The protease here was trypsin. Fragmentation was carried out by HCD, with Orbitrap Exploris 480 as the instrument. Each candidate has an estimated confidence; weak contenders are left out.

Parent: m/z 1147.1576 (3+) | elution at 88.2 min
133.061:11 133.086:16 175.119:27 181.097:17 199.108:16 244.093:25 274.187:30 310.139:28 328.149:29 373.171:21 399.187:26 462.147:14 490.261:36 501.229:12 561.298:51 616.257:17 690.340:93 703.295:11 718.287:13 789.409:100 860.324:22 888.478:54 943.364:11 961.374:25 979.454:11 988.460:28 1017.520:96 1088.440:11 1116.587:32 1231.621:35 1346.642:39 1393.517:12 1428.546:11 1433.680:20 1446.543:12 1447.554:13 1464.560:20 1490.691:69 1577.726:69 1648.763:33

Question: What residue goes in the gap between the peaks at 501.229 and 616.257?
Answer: The gap equals 115.028 and corresponds to aspartate (D), which has a residue mass of 115.027.

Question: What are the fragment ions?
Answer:
175.119,y1
274.187,y2
490.261,y4
561.298,y5
690.340,y6
789.409,y7
888.478,y8
1017.520,y9
1116.587,y10
1231.621,y11
1346.642,y12
1433.680,y13
1490.691,y14
1577.726,y15
1648.763,y16
988.460,y19²⁺
244.093,b2
501.229,b5
616.257,b6
703.295,b7
961.374,b9
1393.517,b13
1464.560,b14
979.454,y19-H2O²⁺
943.364,b9-H2O
1446.543,b14-H2O
181.097,PT-H2O internal
199.108,PT internal
310.139,PTE-H2O internal
328.149,PTE internal
373.171,SGLD internal
399.187,APTE internal
1447.554,b14-H2O 13C

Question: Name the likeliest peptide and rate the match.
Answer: DQSGLDSEESTEDAPTEASGSDDVEVVEASEVR (secure, 99%)

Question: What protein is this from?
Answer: Histidine kinase/HSP90-like ATPase domain-containing protein (AXG93_1217s1120, A0A176VSW0), residues 796 to 828; it is shared, with other genes numbering 1.

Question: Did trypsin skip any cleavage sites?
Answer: The peptide contains none.